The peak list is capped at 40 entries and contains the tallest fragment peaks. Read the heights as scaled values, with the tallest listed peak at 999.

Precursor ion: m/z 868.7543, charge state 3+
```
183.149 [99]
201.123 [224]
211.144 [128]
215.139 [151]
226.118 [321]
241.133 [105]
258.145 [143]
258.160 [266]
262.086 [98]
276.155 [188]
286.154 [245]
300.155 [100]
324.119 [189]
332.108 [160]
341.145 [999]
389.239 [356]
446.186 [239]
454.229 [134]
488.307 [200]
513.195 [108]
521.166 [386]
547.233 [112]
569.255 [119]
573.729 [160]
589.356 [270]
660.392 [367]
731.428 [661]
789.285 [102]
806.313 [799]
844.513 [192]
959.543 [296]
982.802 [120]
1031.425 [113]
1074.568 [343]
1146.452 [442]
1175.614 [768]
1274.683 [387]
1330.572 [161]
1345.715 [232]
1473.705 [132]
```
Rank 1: WVC(cam)TSGDPQDLAVTDDIAATVLEK (very strong)
Calculated monoisotopic mass: 2603.2425 Da
Error: -0.5 ppm
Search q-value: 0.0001
Source protein: Urocanate hydratase (UROC1, A0A671W113)
Protein positions: 489-512
Species: Sparus aurata
Observed mass: 2603.241 Da
Order not shown by the fragments: W1-V2, S5-D7, P8-Q9, E23-K24
Explained peaks: 276.16: y2 | 389.24: y3 | 488.31: y4 | 589.36: y5 | 660.39: y6 | 731.43: y7 | 844.51: y8 | 959.54: y9 | 1074.57: y10 | 1175.61: y11 | 1274.68: y12 | 1345.72: y13 | 286.15: b2 | 446.19: b3 | 547.23: b4 | 806.31: b7 | 1031.43: b9 | 1146.45: b10 | 1330.57: b12 | 258.15: y2-H2O | 258.16: a2 | 201.12: internal VT | 226.12: internal PQ | 262.09: internal C(cam)T | 300.16: internal DLA | 332.11: internal TDD | 341.15: internal DPQ | 454.23: internal PQDL

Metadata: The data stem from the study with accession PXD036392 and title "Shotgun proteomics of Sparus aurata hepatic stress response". The sample is from Sparus aurata. The enzyme used for digestion was trypsin. Mass spectrometer: Q Exactive.